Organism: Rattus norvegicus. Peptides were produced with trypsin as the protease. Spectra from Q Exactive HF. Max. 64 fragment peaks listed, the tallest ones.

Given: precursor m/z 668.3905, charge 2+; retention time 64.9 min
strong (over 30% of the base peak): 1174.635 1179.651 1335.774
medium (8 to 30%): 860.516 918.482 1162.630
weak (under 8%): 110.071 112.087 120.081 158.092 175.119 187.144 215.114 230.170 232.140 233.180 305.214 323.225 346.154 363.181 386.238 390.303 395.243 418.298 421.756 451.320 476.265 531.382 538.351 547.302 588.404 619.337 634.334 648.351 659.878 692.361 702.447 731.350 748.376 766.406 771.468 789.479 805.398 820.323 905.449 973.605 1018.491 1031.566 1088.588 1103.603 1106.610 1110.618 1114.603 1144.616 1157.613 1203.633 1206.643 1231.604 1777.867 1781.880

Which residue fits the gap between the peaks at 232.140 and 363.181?
Spacing 131.041 -> methionine (M), residue mass 131.040.

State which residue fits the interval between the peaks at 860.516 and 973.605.
For a gap of 113.089, the match is leucine or isoleucine (L/I), with residue mass 113.084.

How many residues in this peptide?
10 residues.

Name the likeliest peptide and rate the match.
  (tmtpro)-ILGNSALMGR (confidence 0.99)

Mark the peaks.
- 112.087: immonium R-NH3
- 158.092: y1-NH3
- 175.119: y1
- 215.114: y2-NH3
- 232.140: y2
- 305.214: intact tag
- 346.154: y3-NH3
- 363.181: y3
- 390.303: a1
- 418.298: b1
- 476.265: y4
- 531.382: b2
- 547.302: y5
- 588.404: b3
- 634.334: y6
- 659.878: p-NH3²⁺
- 702.447: b4
- 731.350: y7-NH3
- 748.376: y7
- 771.468: b5-H2O
- 789.479: b5
- 805.398: y8
- 860.516: b6
- 918.482: y9
- 973.605: b7
- 1335.774: p

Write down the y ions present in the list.
y1, y2, y3, y4, y5, y6, y7, y8 and y9.

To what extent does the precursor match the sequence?
The calculated value is m/z 668.3905, and the resulting error is 0.0 ppm.

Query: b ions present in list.
b1, b2, b3, b4, b5, b6 and b7.